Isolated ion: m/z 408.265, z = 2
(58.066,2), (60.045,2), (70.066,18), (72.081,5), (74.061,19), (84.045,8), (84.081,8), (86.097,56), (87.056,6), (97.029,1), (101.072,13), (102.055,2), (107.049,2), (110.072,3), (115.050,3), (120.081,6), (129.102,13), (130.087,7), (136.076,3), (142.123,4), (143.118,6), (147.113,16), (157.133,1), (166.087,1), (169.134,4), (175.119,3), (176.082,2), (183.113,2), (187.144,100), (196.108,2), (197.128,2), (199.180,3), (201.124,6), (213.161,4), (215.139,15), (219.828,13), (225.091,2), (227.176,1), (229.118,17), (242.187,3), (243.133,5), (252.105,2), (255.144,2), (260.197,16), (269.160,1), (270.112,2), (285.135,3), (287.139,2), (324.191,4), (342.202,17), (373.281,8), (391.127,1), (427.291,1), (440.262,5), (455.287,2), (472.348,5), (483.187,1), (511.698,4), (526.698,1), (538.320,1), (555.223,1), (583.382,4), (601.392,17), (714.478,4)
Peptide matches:
- TLEVLLK [0.99]
Mods: none
Matched intensity: 75%
Source protein: Surface protein P113 (P113, Q8ILP3)
Location: 570-576
Organism: Plasmodium falciparum
Observed mass: 814.515 Da
Residues the ladder does not order: none
Annotated peaks: 147.113 = y1 | 260.197 = y2 | 373.281 = y3 | 472.348 = y4 | 601.392 = y5 | 714.478 = y6 | 215.139 = b2 | 129.102 = y1-H2O | 130.087 = y1-NH3 | 242.187 = y2-H2O | 583.382 = y5-H2O | 197.128 = b2-H2O | 538.320 = b5-H2O | 74.061 = a1 | 187.144 = a2 | 199.180 = int(LL-CO) | 201.124 = int(EV-CO) | 213.161 = int(VL) | 227.176 = int(LL) | 229.118 = int(EV) | 243.133 = int(LE) | 324.191 = int(LEV-H2O) | 342.202 = int(LEV) | 455.287 = int(LEVL) | 72.081 = immonium V | 84.045 = immonium E-H2O | 84.081 = immonium K-NH3 | 86.097 = immonium L/I | 102.055 = immonium E

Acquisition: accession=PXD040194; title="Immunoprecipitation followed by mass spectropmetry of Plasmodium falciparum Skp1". Sampled organism(s): Plasmodium falciparum 3D7. Protease used: trypsin. Run on Q Exactive HF, fragmented with HCD.